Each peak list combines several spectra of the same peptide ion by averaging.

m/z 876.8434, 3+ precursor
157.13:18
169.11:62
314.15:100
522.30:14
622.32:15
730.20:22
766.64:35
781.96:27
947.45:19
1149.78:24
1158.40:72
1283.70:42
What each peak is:
- 314.15: y3
- 1158.40: b22²⁺
- 766.64: b22-H2O³⁺ or y22³⁺
- 781.96: b15²⁺
- 1149.78: y22²⁺
- 157.13: b3-H2O²⁺
Top candidate: KAMADLVLGNLEAHVLSKPLLTPVV (toss-up, 60%)

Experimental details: Sample organism: Zea mays. Fragmentation mode: HCD. Low-resolution MS/MS; allow 0.5 m/z on fragment masses.